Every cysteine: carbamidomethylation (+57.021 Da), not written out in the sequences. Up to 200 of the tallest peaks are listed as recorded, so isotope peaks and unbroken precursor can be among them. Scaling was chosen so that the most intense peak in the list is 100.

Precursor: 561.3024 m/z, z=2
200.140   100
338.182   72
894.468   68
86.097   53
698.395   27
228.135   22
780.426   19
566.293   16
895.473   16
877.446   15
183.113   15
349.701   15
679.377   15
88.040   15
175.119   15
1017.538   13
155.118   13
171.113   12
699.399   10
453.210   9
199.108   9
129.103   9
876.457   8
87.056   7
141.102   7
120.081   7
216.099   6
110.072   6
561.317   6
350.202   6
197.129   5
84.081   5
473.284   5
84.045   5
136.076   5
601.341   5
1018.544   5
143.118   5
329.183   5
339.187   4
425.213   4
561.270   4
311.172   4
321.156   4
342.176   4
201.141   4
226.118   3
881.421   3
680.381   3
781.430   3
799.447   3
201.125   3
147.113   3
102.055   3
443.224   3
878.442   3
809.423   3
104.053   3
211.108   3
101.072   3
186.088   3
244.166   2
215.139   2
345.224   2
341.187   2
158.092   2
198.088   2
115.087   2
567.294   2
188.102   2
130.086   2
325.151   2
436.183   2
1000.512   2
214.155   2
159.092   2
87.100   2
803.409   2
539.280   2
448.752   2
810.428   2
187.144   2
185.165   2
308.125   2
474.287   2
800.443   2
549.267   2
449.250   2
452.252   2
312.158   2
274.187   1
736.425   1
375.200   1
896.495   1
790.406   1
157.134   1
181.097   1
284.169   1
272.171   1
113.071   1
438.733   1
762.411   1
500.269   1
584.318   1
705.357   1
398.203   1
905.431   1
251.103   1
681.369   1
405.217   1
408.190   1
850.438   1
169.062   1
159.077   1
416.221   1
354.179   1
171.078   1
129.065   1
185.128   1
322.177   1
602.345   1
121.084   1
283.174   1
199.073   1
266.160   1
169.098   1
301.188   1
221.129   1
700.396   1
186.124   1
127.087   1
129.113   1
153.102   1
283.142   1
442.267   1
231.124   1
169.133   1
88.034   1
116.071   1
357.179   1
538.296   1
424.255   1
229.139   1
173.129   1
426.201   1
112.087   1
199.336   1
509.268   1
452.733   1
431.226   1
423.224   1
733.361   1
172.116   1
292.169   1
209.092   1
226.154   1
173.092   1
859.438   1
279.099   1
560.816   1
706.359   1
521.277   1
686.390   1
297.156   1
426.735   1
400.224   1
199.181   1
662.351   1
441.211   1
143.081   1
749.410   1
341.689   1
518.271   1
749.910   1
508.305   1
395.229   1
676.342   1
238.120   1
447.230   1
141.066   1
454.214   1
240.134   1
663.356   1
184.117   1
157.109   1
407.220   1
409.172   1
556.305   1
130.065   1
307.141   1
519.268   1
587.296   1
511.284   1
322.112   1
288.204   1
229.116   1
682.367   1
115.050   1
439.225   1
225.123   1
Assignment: NINTLIDYR (prob. 99%)
Chemical formula: C49H80N14O16
Calculated mass: 1120.5877 Da
Precursor mass error: +2.3 ppm
Intensity explained: 62%
Neutral mass: 1120.590 Da
Order taken from the database: N1-I2
Peak assignments: 86.10: immonium L/I | 87.06: a1 | 87.10: immonium L/I 13C | 88.04: immonium D | 112.09: immonium R-NH3 | 129.11: immonium R | 136.08: immonium Y | 157.11: y1-H2O | 158.09: y1-NH3 | 175.12: y1 | 187.14: int TL-CO | 188.10: int NT-CO | 197.13: int TL-H2O | 198.09: int NT-H2O | 200.14: a2 | 201.14: a2 13C | 211.11: b2-NH3 | 215.14: int TL | 216.10: int NT | 228.14: b2 | 229.14: b2 13C | 251.10: int DY-CO | 279.10: int DY | 311.17: int INT-H2O | 321.16: y2-NH3 | 325.15: b3-NH3 | 329.18: int INT | 338.18: y2 | 339.19: y2 13C | 342.18: b3 | 425.21: b4-H2O | 426.20: b4-NH3 | 436.18: y3-NH3 | 438.73: y7-H2O++ | 439.23: y7-NH3++ | 442.27: int INTL | 443.22: b4 | 453.21: y3 | 454.21: y3 13C | 538.30: b5-H2O | 539.28: b5-NH3 | 549.27: y4-NH3 | 556.31: b5 | 566.29: y4 | 567.29: y4 13C | 662.35: y5-NH3 | 679.38: y5 | 680.38: y5 13C | 762.41: y6-H2O | 780.43: y6 | 781.43: y6 13C | 876.46: y7-H2O | 877.45: y7-NH3 | 878.44: y7-NH3 13C | 894.47: y7 | 895.47: y7 13C

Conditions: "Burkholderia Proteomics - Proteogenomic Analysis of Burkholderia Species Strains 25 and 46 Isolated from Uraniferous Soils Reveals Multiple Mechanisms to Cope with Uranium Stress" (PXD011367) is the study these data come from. In terms of species, the sample is from Burkholderia sp. H5.7(2011). Sample conditions: strain: SRS-46; genome: SAMN08567954; material: cells; treatment: untreated (no uranium); dose: 0 µM uranium; time: 1 day; medium: 4 M medium with 0.04% yeast extract. enzyme=trypsin. Tandem mass spectra were obtained on Q Exactive.